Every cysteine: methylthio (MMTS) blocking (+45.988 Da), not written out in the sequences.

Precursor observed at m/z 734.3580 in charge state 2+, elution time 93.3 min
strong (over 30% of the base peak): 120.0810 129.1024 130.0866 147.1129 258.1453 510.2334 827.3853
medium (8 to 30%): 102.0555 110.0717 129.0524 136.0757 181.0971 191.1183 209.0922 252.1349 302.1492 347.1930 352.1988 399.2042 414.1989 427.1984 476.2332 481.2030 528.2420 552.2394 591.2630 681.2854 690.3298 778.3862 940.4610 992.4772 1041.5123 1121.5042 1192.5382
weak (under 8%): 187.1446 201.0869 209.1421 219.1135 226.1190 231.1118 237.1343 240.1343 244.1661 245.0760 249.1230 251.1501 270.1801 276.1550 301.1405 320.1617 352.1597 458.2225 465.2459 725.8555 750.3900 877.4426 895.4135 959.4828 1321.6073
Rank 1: (-17.03)-QPAFTIHVDEAEK
Confidence: high
PTMs: cyclisation to pyroglutamate on the N-terminus
Elemental formula: C66H98N16O22
Monoisotopic mass: 1466.7042 Da
Precursor mass error: -1.8 ppm
Intensity explained: 89%
From protein: Cyclin-A2 (CCNA2, P20248)
Protein positions: 96-108
Order taken from the database: Q1-P2, A3-F4
Matched peaks: {"y1+": 147.11, "y2+": 276.16, "y3+": 347.19, "y4+": 476.23, "y5+": 591.26, "y6+": 690.33, "y7+": 827.39, "y7++": 414.20, "y8+": 940.46, "y9+": 1041.51, "b2+": 209.09, "b4+": 427.20, "b5+": 528.24, "b7+": 778.39, "b8+": 877.44, "b9+": 992.48, "b10+": 1121.50, "b12+": 1321.61, "y1-H2O+": 129.10, "y1-NH3+": 130.09, "y2-H2O+": 258.15, "y4-H2O+": 458.22, "b5-H2O+": 510.23, "a2+": 181.10, "a3+": 252.13, "a4+": 399.20, "a7+": 750.39, "p-NH3++": 725.86, "AF-CO internal": 191.12, "EA internal": 201.09, "AF internal": 219.11, "FT-H2O internal": 231.11, "HV internal": 237.13, "DE internal": 245.08, "FT internal": 249.12, "IH internal": 251.15, "AFT-H2O internal": 302.15, "AFT internal": 320.16, "HVD internal": 352.16, "TIH internal": 352.20, "IHVD internal": 465.25, "HVDE internal": 481.20, "Imm-E": 102.06, "Imm-H": 110.07, "Imm-F": 120.08}

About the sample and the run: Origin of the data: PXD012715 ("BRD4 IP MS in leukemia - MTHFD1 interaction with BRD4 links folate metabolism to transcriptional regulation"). Sample organism: Homo sapiens. Conditions of this sample: material: nuclear extract of leukemia cells; extract: BRD4 immunopurification, on-bead digest. Enzyme used for proteolysis: trypsin. The spectra come from Q Exactive, and fragmentation was by HCD.